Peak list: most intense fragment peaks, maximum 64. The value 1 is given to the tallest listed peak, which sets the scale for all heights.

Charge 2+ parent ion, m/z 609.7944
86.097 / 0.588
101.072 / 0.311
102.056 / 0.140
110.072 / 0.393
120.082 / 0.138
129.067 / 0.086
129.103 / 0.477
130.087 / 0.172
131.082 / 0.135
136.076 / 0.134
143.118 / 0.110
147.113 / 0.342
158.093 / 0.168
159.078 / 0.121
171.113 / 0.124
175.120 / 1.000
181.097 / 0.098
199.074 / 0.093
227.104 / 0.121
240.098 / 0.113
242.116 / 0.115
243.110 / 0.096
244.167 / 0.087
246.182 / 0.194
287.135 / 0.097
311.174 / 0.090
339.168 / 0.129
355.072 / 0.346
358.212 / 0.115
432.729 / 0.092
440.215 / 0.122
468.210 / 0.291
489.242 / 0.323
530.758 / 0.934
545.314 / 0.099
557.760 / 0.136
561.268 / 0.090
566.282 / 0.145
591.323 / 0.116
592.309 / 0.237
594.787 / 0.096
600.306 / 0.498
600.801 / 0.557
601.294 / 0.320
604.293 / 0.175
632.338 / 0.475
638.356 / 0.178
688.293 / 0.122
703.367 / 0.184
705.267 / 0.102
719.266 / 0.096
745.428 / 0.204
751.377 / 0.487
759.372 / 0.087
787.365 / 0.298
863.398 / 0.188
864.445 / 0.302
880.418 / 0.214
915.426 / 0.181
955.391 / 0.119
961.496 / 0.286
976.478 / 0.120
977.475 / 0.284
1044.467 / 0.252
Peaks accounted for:
imm L/I 86.097
a1 101.072
imm E 102.056
y1-H2O 129.103
y1-NH3 130.087
y1 147.113
b2 243.110
y2 246.182
b3-NH3 339.168
y5 604.293
y6 703.367
y7 863.398
b8-H2O 955.391
y8 976.478
Top hit: QNLC[Carbamidomethyl]VNEDVK (confidence 99%)
Modifications: carbamidomethylation on C4 | Elemental formula: C49H83N15O19S | Calculated monoisotopic mass: 1217.5710 Da | Intensity explained: 22% | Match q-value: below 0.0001 | Protein: ATP-dependent DNA helicase DDX11 (DDX11, Q96FC9) | Protein positions: 264-273 | Taxon: Homo sapiens | Precursor neutral mass: 1217.574 Da | Order not fixed by the main ion series: Q1-N2, N6-D8

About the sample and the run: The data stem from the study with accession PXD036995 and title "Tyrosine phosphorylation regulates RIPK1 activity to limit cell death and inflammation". Species: Homo sapiens. Sample details: strain: HEK293T; material: cells; genotype: overexpression of Flag-tagged human RIPK1; treatment: anti-Flag pull-down of Flag-RIPK1; extract: anti-Flag immunoprecipitate, in-gel tryptic digest. Digest: trypsin. MS instrument: Orbitrap Fusion | fragmentation: HCD.